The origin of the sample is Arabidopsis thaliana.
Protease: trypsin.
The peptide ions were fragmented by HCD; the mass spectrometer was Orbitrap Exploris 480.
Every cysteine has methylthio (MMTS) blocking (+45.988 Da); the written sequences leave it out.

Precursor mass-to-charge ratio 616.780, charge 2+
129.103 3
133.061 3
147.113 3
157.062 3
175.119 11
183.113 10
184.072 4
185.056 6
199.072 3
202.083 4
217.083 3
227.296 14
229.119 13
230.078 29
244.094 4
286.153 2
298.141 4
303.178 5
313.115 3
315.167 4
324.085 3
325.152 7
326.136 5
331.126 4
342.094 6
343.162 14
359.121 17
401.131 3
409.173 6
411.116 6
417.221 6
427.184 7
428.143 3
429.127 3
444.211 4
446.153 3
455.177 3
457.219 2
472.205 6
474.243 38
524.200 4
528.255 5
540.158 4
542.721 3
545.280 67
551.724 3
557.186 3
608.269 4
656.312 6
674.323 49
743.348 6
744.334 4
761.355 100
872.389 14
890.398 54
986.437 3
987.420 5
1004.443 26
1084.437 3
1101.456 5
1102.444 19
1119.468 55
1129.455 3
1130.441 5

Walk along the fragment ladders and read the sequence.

With m/z 616.780 and charge 2+, the precursor has a neutral mass of 1231.545 Da.

From the C-terminus, the y series, with water plus one proton (19.018) as its origin:
y1 175.119: +156.101 = R
y2 303.178: +128.059 = Q
y3 417.221: +114.043 = N
y4 474.243: +57.022 = G
y5 545.280: +71.037 = A
y6 674.323: +129.043 = E
y7 761.355: +87.032 = S
y8 890.398: +129.043 = E
y9 1004.443: +114.045 = N
y10 1119.468: +115.025 = a mass that would fit D
Whole peptide (MH+) minus the last y ion: 113.08 = L/I

b series (read from the N-terminus; start 1.007, a proton):
b2 229.119: +228.112 = a gap, perhaps D + L/I, or E + V, or M + P
b3 343.162: +114.043 = N
b4 472.205: +129.043 = E

These singly charged ions give only part of the sequence: L{115.025}NESEAGNQR. L stands for leucine or isoleucine, which have the same mass.

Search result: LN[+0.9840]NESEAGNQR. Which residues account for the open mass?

115.025 = N[+0.9840] (calculated 115.027)
Whole peptide: calculated 1231.543 Da, measured 1231.545.

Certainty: 99%
Assignments:
  175.119 y1+
  303.178 y2+
  417.221 y3+
  474.243 y4+
  545.280 y5+
  674.323 y6+
  761.355 y7+
  890.398 y8+
  1004.443 y9+
  1119.468 y10+
  229.119 b2+
  343.162 b3+
  472.205 b4+
  286.153 y2-NH3+
  457.219 y4-NH3+
  528.255 y5-NH3+
  656.312 y6-H2O+
  743.348 y7-H2O+
  744.334 y7-NH3+
  872.389 y8-H2O+
  986.437 y9-H2O+
  987.420 y9-NH3+
  1101.456 y10-H2O+
  1102.444 y10-NH3+
  551.724 y10-NH3++
  325.152 b3-H2O+
  326.136 b3-NH3+
  455.177 b4-NH3+
  315.167 a3+
  444.211 a4+
  608.269 p-NH3++
  199.072 int(ES-H2O)
  202.083 int(N[+0.9840]N-CO)
  217.083 int(ES)
  230.078 int(N[+0.9840]N)
  244.094 int(NE)
  313.115 int(NES-H2O)
  331.126 int(NES)
  359.121 int(N[+0.9840]NE)
  446.153 int(N[+0.9840]NES)